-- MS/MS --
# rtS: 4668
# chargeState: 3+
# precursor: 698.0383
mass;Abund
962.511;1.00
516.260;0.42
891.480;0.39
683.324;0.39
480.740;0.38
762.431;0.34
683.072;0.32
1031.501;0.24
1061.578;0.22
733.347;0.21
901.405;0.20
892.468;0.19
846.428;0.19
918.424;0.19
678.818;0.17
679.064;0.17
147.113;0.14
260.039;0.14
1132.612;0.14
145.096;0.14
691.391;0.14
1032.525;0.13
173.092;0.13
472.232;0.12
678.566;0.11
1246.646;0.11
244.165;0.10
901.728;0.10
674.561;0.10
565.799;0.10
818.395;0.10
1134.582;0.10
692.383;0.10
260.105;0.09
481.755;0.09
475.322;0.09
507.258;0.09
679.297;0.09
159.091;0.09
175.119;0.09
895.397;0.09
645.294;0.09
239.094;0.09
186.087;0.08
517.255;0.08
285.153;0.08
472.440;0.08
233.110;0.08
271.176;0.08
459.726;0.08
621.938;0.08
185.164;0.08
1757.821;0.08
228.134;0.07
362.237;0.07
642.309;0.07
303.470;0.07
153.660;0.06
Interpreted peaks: y1 147.113; y3 362.237; y4 475.322; y6 691.391; y7 762.431; y8 891.480; y9 962.511; y9²⁺ 481.755; y10 1061.578; y11 1132.612; y12 1246.646; b6 733.347; b7 846.428; b8²⁺ 480.740; b9 1031.501; b9²⁺ 516.260; b10²⁺ 565.799; b8-NH3²⁺ 472.232; b9-H2O²⁺ 507.258; int(NA) 186.087; int(IN) 228.134; int(NAV) 285.153
Sequences that fit:
1) M(+15.99)NKTELINAVAEASELSKK (prob. 99%)
Elemental formula: C88H154N24O32S | Calculated monoisotopic mass: 2091.0882 Da | Precursor error: +2.3 ppm | Bond coverage: 11 of 18 | From protein: Non-specific DNA-binding protein HBsu signal recognition particle-like (SRP) component (BATR1942_09265, A0ABM5LYH2) | Measured neutral mass: 2091.093 Da | Stretches of unproven order: M1-L6, S14-E15, S17-K18

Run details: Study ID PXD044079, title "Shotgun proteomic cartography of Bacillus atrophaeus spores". The origin of the sample is Bacillus atrophaeus ATCC 9372. Protease: trypsin. Note that the instrument was Q Exactive HF.